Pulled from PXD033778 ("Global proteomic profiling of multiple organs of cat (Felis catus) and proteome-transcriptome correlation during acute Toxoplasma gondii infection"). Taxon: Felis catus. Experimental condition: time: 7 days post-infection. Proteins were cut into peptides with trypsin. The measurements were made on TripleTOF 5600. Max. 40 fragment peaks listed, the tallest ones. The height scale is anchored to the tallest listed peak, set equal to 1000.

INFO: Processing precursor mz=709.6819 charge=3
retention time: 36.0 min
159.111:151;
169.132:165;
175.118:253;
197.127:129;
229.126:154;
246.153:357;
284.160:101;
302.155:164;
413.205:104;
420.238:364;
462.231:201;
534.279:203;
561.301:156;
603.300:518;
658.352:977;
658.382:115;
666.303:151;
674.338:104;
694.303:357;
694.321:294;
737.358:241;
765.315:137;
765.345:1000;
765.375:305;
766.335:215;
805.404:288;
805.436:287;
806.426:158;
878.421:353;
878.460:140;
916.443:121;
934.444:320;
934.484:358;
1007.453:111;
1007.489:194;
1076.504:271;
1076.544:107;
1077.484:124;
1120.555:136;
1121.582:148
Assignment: [+304.2054]-DNC[+57.0215]ALESVEFPVSEAR (0.99)
Modified residues: an iTRAQ 8-plex tag on the N-terminus and carbamidomethylation on C3 | Intensity explained: 58% | Cleavages seen: 12 of 15 | Observed mass: 2126.024 Da
Annotated peaks:
| m/z | ion |
|---|---|
| 169.132 | int. PV-CO |
| 175.118 | y1 |
| 197.127 | int. PV |
| 229.126 | y2-NH3 |
| 246.153 | y2 |
| 284.160 | int. PVS |
| 420.238 | b1 |
| 462.231 | y4 |
| 534.279 | b2 |
| 561.301 | y5 |
| 658.352 | y6 |
| 694.321 | b3 |
| 765.345 | b4 |
| 805.436 | y7 |
| 878.421 | b5 |
| 916.443 | y8-H2O |
| 1007.489 | b6 |
| 1076.504 | b7-H2O |
| 1077.484 | b7-NH3 |
| 1120.555 | y10 |